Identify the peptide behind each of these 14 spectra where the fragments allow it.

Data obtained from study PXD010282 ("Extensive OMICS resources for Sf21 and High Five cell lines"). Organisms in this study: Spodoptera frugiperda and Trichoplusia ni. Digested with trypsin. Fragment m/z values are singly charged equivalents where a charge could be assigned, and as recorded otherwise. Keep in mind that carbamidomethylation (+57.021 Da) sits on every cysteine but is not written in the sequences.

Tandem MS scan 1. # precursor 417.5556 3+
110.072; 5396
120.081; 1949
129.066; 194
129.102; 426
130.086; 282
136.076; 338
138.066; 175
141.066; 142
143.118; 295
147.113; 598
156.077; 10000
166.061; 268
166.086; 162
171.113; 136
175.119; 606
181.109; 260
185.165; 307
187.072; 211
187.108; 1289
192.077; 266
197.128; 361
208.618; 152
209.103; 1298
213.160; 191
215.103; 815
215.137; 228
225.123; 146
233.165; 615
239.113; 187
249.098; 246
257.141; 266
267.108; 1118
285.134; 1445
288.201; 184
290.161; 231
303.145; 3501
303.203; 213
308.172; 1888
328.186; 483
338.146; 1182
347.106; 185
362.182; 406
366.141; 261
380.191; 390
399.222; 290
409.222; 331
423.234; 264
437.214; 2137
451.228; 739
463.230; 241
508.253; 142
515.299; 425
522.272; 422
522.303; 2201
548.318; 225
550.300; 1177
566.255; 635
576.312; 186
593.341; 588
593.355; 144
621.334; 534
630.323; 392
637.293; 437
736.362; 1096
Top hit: VAHELADVLFH (99%)
Modifications: none; Chemical formula: C58H87N15O16; Calculated monoisotopic mass: 1249.6455 Da; Matched intensity: 84%; Observed mass: 1249.645 Da; Stretches of unproven order: V1-A2
Peak assignments:
- 110.072: imm H
- 120.081: imm F
- 138.066: y1-H2O
- 143.118: a2
- 156.077: y1
- 171.113: b2
- 181.109: int(AH-CO)
- 185.165: int(VL-CO)
- 187.072: int(AD)
- 187.108: int(DV-CO)
- 208.618: y3 2+
- 209.103: int(AH)
- 213.160: int(VL)
- 215.103: int(DV)
- 239.113: int(HE-CO)
- 249.098: int(HE-H2O)
- 267.108: int(HE)
- 285.134: y2-H2O
- 290.161: b3-H2O
- 303.145: y2
- 308.172: b3
- 328.186: int(DVL)
- 338.146: int(AHE)
- 362.182: int(HEL-H2O)
- 380.191: int(HEL)
- 399.222: int(LADV)
- 409.222: a4
- 437.214: b4
- 451.228: int(AHEL)
- 515.299: y4
- 522.303: a5
- 550.300: b5
- 593.341: a6
- 621.334: b6
- 630.323: y5
- 736.362: b7

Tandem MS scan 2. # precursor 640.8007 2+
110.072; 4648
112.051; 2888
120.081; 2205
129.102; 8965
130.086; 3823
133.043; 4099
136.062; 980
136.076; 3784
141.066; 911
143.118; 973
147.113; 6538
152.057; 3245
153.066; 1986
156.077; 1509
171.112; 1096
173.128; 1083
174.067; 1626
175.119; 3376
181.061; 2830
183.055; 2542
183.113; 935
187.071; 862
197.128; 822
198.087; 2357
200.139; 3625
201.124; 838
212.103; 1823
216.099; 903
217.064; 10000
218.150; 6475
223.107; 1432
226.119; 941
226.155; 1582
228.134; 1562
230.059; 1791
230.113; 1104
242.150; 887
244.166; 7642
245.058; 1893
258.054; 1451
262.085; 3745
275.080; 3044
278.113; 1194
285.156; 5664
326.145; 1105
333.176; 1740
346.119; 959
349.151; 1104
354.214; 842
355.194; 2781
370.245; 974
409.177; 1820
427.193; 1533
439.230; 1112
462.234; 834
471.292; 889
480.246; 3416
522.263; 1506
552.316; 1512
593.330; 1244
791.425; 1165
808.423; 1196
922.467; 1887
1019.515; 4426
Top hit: M[Oxidation]NPNNTIFDAK (99%)
Modifications: oxidation on M1; Chemical formula: C54H85N15O19S; Calculated monoisotopic mass: 1279.5867 Da; Matched intensity: 38%; Observed mass: 1279.587 Da; Stretches of unproven order: M1-N2, N5-T6
Peak assignments:
- 120.081: imm F
- 129.102: y1-H2O
- 130.086: y1-NH3
- 147.113: y1
- 198.087: b2-CH4SO
- 200.139: y2-H2O
- 201.124: y2-NH3
- 218.150: y2
- 245.058: b2-NH3
- 262.085: b2
- 326.145: int(NPN)
- 333.176: y3
- 427.193: int(PNNT)
- 462.234: y4-H2O
- 480.246: y4
- 593.330: y5
- 808.423: y7
- 922.467: y8
- 1019.515: y9

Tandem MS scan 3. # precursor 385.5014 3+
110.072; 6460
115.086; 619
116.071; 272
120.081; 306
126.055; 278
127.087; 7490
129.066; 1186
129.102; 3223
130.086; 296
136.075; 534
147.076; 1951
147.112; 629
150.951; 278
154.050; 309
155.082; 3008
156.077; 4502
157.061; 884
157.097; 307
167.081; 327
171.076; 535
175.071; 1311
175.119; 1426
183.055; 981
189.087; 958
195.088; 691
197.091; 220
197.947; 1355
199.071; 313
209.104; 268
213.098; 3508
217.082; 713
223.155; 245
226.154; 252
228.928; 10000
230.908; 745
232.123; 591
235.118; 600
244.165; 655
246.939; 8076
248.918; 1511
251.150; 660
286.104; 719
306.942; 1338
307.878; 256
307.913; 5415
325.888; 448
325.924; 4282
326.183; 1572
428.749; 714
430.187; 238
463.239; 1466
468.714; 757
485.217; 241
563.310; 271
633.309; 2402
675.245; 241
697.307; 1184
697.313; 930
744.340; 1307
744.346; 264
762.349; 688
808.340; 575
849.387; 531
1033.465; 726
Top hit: GPSSESM[Oxidation]HIGH (99%)
Modifications: oxidation on M7; Chemical formula: C46H71N15O18S; Calculated monoisotopic mass: 1153.4822 Da; Matched intensity: 37%; Observed mass: 1153.482 Da; Stretches of unproven order: G1-P2, S3-E5, S6-M7
Peak assignments:
- 110.072: imm H
- 127.087: a2
- 155.082: b2
- 156.077: y1
- 195.088: y2-H2O
- 213.098: y2
- 232.123: y4 2+
- 326.183: y3
- 463.239: y4
- 485.217: int(SM[Oxidation]HI)
- 633.309: y6-CH4SO
- 697.307: y6
- 762.349: y7-CH4SO
- 808.340: y7-H2O
- 849.387: y8-CH4SO
- 1033.465: y10-CH4SO

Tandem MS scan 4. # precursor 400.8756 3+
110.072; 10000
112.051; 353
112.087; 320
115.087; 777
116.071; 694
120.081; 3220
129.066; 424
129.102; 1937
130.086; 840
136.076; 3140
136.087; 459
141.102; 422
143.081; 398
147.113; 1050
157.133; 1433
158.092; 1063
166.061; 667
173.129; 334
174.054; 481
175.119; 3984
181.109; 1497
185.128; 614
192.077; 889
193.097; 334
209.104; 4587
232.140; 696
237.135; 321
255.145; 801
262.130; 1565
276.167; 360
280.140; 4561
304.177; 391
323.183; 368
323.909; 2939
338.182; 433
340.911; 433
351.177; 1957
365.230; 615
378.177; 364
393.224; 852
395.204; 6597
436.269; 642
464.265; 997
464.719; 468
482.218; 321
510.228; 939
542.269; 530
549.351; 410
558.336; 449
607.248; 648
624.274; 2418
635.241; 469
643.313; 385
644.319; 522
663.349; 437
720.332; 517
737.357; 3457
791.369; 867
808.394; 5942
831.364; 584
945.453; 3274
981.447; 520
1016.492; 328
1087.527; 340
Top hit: IAAHAINDGYR (99%)
Modifications: none; Chemical formula: C52H81N17O16; Calculated monoisotopic mass: 1199.6047 Da; Matched intensity: 72%; Observed mass: 1199.605 Da; Stretches of unproven order: none
Peak assignments:
- 110.072: imm H
- 112.087: imm R-NH3
- 115.087: int(AA-CO)
- 136.076: imm Y
- 143.081: int(AA)
- 157.133: a2
- 158.092: y1-NH3
- 175.119: y1
- 181.109: int(AH-CO)
- 185.128: b2
- 209.104: int(AH)
- 280.140: int(AAH)
- 338.182: y2
- 351.177: int(AAHA)
- 365.230: a4
- 378.177: y3-NH3
- 393.224: b4
- 395.204: y3
- 436.269: a5
- 464.265: b5
- 464.719: y8-NH3 2+
- 510.228: y4
- 607.248: y5-NH3
- 624.274: y5
- 720.332: y6-NH3
- 737.357: y6
- 791.369: y7-NH3
- 808.394: y7
- 945.453: y8
- 1016.492: y9
- 1087.527: y10

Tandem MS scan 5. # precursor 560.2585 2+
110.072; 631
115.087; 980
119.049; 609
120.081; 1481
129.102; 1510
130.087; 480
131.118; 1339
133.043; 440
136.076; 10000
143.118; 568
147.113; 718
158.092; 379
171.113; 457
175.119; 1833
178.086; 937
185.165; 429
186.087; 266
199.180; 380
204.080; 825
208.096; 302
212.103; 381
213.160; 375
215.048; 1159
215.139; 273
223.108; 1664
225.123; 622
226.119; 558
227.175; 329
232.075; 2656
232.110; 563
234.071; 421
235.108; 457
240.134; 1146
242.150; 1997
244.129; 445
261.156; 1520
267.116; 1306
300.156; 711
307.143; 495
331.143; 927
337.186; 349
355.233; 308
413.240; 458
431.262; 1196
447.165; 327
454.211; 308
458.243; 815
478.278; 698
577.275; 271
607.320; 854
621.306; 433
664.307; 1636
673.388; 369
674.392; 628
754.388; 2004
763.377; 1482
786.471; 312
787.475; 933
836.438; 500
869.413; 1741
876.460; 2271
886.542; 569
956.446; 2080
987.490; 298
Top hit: YSDFEW[Trp->Kynurenin]LR (90%)
Modifications: oxidation to kynurenine on W6; Chemical formula: C52H70N12O16; Calculated monoisotopic mass: 1118.5033 Da; Matched intensity: 36%; Observed mass: 1118.502 Da; Stretches of unproven order: W6-L7
Peak assignments:
- 120.081: imm F
- 136.076: imm Y
- 158.092: y1-NH3
- 175.119: y1
- 223.108: a2
- 478.278: y3
- 607.320: y4
- 754.388: y5
- 869.413: y6
- 956.446: y7

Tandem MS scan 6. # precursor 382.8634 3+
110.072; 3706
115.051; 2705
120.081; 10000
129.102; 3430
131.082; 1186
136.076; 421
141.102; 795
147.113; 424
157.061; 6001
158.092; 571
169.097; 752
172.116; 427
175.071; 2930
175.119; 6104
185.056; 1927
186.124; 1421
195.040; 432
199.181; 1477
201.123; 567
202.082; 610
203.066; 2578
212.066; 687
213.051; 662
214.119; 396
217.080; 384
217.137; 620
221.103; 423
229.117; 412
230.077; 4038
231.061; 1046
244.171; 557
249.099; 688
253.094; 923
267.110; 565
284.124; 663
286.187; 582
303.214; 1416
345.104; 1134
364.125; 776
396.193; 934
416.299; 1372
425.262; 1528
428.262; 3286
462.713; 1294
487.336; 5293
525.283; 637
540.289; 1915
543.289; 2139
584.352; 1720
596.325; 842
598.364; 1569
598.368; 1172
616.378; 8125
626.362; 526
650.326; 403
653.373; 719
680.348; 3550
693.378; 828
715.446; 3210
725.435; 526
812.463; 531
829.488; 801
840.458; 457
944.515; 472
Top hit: EAAEEEARIK selected as M+1 (45%)
Observed mass: 1145.568 Da (M+1 peak)
Peak assignments:
- 129.102: y1-H2O
- 147.113: y1
- 244.171: y4 2+
- 416.299: y3
- 487.336: y4
- 598.368: y5-H2O
- 616.378: y5

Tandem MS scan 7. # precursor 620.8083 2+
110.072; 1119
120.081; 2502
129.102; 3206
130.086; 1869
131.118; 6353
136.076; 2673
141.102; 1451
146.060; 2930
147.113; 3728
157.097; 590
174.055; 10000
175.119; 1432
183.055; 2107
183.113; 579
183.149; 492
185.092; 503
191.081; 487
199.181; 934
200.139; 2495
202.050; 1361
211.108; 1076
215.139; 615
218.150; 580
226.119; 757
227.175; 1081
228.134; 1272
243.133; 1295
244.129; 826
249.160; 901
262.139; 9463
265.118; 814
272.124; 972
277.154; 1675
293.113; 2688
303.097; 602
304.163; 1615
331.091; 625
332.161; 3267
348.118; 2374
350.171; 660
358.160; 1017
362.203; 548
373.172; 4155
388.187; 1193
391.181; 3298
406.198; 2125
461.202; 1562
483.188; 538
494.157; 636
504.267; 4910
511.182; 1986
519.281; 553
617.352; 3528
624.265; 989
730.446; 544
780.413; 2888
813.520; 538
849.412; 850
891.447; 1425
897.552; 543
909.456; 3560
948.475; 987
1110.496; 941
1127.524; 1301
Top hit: LW[Dioxidation]EYLLEDK (90%)
Modifications: dioxidation on W2; Chemical formula: C58H85N11O19; Calculated monoisotopic mass: 1239.6023 Da; Matched intensity: 62%; Observed mass: 1239.602 Da; Stretches of unproven order: none
Peak assignments:
- 129.102: y1-H2O
- 130.086: y1-NH3
- 136.076: imm Y
- 147.113: y1
- 199.181: int(LL-CO)
- 215.139: int(LE-CO)
- 227.175: int(LL)
- 243.133: int(LE)
- 244.129: y2-H2O
- 249.160: int(YL-CO)
- 262.139: y2
- 265.118: int(EY-CO)
- 277.154: int(YL)
- 293.113: int(EY)
- 304.163: a2
- 332.161: b2
- 348.118: int(W[Dioxidation]E)
- 358.160: int(LED)
- 373.172: y3-H2O
- 388.187: int(EYL-H2O)
- 391.181: y3
- 406.198: int(EYL)
- 461.202: b3
- 504.267: y4
- 511.182: int(W[Dioxidation]EY)
- 519.281: int(EYLL)
- 617.352: y5
- 624.265: b4
- 780.413: y6
- 891.447: y7-H2O
- 909.456: y7
- 1110.496: y8-NH3
- 1127.524: y8

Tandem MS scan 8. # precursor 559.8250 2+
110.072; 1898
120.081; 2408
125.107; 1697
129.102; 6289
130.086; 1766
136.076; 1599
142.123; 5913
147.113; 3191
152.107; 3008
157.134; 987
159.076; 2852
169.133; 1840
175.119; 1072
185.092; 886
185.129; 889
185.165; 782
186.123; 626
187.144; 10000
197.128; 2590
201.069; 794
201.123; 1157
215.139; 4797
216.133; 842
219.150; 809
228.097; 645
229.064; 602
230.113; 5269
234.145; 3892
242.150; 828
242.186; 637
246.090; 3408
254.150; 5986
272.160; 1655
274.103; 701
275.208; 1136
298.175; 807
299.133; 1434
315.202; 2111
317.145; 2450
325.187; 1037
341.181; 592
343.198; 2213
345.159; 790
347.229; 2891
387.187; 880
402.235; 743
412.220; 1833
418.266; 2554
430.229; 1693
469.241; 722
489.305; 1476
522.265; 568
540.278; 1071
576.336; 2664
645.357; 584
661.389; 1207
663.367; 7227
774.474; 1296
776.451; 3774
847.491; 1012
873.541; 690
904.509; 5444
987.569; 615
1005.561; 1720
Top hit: LTGALSSAALSK (99%)
Modifications: none; Chemical formula: C48H87N13O17; Calculated monoisotopic mass: 1117.6343 Da; Matched intensity: 67%; Observed mass: 1117.635 Da; Stretches of unproven order: none
Peak assignments:
- 129.102: y1-H2O
- 130.086: y1-NH3
- 147.113: y1
- 157.134: int(AL-CO)
- 159.076: int(TG)
- 185.129: int(AL)
- 187.144: a2
- 197.128: b2-H2O
- 201.123: int(LS)
- 215.139: b2
- 216.133: y2-H2O
- 230.113: int(TGA)
- 234.145: y2
- 242.150: int(GAL)
- 254.150: b3-H2O
- 272.160: b3
- 315.202: a4
- 317.145: int(SSAA)
- 325.187: b4-H2O
- 343.198: b4
- 347.229: y3
- 418.266: y4
- 489.305: y5
- 576.336: y6
- 645.357: y7-H2O
- 663.367: y7
- 776.451: y8
- 847.491: y9
- 904.509: y10
- 1005.561: y11

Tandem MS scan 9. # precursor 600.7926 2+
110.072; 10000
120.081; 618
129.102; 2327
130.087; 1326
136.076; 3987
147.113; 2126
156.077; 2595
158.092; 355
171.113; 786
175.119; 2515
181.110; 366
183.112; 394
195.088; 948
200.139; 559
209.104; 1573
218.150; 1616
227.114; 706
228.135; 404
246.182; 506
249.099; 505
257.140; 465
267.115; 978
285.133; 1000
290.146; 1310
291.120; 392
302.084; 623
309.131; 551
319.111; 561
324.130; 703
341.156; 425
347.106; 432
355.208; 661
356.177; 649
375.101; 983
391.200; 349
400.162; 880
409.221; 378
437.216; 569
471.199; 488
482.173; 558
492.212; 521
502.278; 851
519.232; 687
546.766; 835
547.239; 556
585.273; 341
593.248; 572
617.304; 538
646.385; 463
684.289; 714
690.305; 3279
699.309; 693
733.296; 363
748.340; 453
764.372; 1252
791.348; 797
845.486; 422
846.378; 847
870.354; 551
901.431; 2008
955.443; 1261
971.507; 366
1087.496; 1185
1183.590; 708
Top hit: IGEHFDFHAK (99%)
Modifications: none; Chemical formula: C56H77N15O15; Calculated monoisotopic mass: 1199.5724 Da; Matched intensity: 46%; Observed mass: 1199.571 Da; Stretches of unproven order: none
Peak assignments:
- 110.072: imm H
- 120.081: imm F
- 129.102: y1-H2O
- 130.087: y1-NH3
- 147.113: y1
- 171.113: b2
- 200.139: y2-H2O
- 218.150: y2
- 324.130: int(GEH)
- 341.156: b6-H2O 2+
- 355.208: y3
- 400.162: int(HFD)
- 409.221: a4
- 437.216: b4
- 471.199: int(GEHF)
- 502.278: y4
- 617.304: y5
- 699.309: b6
- 764.372: y6
- 846.378: b7
- 901.431: y7
- 1087.496: y9

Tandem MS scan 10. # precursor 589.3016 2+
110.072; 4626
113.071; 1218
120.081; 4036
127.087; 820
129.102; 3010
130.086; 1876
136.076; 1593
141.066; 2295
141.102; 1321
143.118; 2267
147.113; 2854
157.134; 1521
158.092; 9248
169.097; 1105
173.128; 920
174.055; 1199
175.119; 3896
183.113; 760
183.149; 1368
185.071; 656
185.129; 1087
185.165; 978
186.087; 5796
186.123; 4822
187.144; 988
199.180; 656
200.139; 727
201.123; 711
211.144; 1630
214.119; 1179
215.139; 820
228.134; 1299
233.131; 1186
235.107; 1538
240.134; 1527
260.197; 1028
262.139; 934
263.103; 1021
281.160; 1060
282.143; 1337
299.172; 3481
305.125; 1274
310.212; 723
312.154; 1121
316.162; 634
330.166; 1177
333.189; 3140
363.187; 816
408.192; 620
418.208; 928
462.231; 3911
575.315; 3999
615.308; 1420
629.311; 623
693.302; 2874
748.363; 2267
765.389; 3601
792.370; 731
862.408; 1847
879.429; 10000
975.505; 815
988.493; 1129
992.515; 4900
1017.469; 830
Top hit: NALNW[Trp->Kynurenin]LESAR (90%)
Modifications: oxidation to kynurenine on W5; Chemical formula: C50H80N16O17; Calculated monoisotopic mass: 1176.5887 Da; Matched intensity: 53%; Observed mass: 1176.589 Da; Stretches of unproven order: N1-A2, S8-A9
Peak assignments:
- 157.134: int(AL-CO)
- 158.092: a2
- 175.119: y1
- 185.129: int(AL)
- 186.087: b2
- 200.139: int(LN-CO)
- 228.134: int(LN)
- 281.160: b3-H2O
- 282.143: b3-NH3
- 299.172: b3
- 305.125: int(NW[Trp->Kynurenin])
- 312.154: int(LES-H2O)
- 316.162: y3-NH3
- 330.166: int(LES)
- 333.189: y3
- 418.208: int(LNW[Trp->Kynurenin])
- 462.231: y4
- 575.315: y5
- 748.363: y6-NH3
- 765.389: y6
- 862.408: y7-NH3
- 879.429: y7
- 992.515: y8

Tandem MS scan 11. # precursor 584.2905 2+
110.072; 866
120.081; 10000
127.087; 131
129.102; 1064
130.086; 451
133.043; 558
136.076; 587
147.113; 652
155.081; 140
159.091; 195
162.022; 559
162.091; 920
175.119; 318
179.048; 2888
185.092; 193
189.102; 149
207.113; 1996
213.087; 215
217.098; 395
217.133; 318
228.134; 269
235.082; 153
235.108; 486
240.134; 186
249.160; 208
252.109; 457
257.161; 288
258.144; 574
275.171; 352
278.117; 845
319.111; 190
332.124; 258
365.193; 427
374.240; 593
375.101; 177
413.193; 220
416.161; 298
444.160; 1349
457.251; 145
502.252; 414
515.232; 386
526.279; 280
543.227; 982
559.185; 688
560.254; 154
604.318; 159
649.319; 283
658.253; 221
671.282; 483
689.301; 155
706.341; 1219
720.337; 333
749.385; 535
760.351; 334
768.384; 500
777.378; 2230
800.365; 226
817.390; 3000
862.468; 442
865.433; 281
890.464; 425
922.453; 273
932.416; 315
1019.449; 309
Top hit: NHLHFGAIVC (99%)
Modifications: only the fixed ones; Chemical formula: C52H78N16O13S; Calculated monoisotopic mass: 1166.5655 Da; Matched intensity: 50%; Observed mass: 1166.566 Da; Stretches of unproven order: N1-H2
Peak assignments:
- 110.072: imm H
- 120.081: imm F
- 133.043: imm C(cam)
- 179.048: y1
- 235.082: b2-NH3
- 252.109: b2
- 278.117: y2
- 365.193: b3
- 413.193: int(HFGA)
- 502.252: b4
- 649.319: b5
- 706.341: b6
- 749.385: a7
- 760.351: b7-NH3
- 777.378: b7
- 862.468: a8
- 890.464: b8

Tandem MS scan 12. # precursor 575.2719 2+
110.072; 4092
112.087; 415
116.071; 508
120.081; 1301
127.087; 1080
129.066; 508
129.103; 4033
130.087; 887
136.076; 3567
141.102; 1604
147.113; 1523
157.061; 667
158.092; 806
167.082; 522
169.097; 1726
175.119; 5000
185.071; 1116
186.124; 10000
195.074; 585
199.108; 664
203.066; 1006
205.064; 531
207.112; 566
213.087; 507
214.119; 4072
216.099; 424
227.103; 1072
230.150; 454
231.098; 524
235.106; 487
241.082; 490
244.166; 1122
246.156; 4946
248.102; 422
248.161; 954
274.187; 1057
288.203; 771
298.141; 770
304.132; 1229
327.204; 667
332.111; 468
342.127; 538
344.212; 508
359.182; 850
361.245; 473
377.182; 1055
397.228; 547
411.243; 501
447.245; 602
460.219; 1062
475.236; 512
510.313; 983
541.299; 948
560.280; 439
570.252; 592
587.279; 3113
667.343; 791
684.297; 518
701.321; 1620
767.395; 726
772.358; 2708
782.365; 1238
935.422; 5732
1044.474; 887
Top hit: NVYANPEDAR selected as M+1 (99%)
Modifications: none; Chemical formula: C48H73N15O18; Calculated monoisotopic mass: 1147.5258 Da; Matched intensity: 53%; Observed mass: 1148.529 Da (M+1 peak); Stretches of unproven order: N1-V2, P6-D8
Peak assignments:
- 112.087: imm R-NH3
- 136.076: imm Y
- 158.092: y1-NH3
- 175.119: y1
- 186.124: a2
- 199.108: int(PE-CO)
- 207.112: int(YA-CO)
- 214.119: b2
- 227.103: int(PE)
- 235.106: int(YA)
- 246.156: y2
- 342.127: int(PED)
- 377.182: b3
- 570.252: y5-NH3
- 587.279: y5
- 684.297: y6-NH3
- 701.321: y6
- 772.358: y7
- 935.422: y8

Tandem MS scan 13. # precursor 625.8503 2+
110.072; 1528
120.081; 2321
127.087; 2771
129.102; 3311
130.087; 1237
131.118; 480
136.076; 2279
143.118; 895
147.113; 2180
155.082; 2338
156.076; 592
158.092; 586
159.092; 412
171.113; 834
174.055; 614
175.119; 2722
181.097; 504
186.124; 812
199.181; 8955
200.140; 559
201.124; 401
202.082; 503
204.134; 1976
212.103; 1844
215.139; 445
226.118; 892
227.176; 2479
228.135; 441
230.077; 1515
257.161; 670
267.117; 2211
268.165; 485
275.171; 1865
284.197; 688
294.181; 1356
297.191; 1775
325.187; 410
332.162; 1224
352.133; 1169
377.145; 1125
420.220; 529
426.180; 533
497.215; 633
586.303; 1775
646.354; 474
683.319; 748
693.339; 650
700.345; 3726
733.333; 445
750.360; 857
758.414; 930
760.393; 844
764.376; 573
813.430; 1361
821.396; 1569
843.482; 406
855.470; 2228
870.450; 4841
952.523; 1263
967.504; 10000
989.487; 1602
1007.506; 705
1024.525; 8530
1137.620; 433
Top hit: LLGFKPASVM[Dioxidation]R (30%)
Observed mass: 1249.686 Da
Peak assignments:
- 120.081: imm F
- 158.092: y1-NH3
- 175.119: y1
- 199.181: a2
- 227.176: b2
- 284.197: b3
- 297.191: int(KPA)
- 967.504: y8
- 1007.506: y9-NH3
- 1024.525: y9

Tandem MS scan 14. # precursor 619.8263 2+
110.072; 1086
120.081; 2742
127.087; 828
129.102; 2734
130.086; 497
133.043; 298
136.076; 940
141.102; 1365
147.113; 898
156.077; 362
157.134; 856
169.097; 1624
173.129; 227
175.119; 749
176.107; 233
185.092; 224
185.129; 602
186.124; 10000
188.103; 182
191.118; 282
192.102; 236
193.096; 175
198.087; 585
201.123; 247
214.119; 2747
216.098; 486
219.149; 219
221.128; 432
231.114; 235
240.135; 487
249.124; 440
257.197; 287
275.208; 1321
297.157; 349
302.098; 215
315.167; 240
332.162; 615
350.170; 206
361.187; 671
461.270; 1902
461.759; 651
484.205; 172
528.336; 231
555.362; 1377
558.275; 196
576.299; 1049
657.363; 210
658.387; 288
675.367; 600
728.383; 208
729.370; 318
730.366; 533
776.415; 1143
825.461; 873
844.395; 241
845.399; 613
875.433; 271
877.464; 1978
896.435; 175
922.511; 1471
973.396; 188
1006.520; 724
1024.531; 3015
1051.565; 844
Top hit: NVFTTVDGEKK selected as M+1 (99%)
Modifications: none; Chemical formula: C54H88N14O19; Calculated monoisotopic mass: 1236.6350 Da; Matched intensity: 64%; Observed mass: 1237.638 Da (M+1 peak); Stretches of unproven order: N1-V2, G8-E9
Peak assignments:
- 120.081: imm F
- 129.102: y1-H2O
- 130.086: y1-NH3
- 147.113: y1
- 173.129: int(TV-CO)
- 186.124: a2
- 201.123: int(TV)
- 214.119: b2
- 221.128: int(FT-CO)
- 231.114: int(FT-H2O)
- 249.124: int(FT)
- 257.197: y2-H2O
- 275.208: y2
- 297.157: int(GEK-H2O)
- 302.098: int(DGE)
- 315.167: int(GEK)
- 332.162: int(FTT-H2O)
- 350.170: int(FTT)
- 361.187: b3
- 461.270: y4
- 576.299: y5
- 657.363: y6-H2O
- 675.367: y6
- 776.415: y7
- 877.464: y8
- 1006.520: y9-H2O
- 1024.531: y9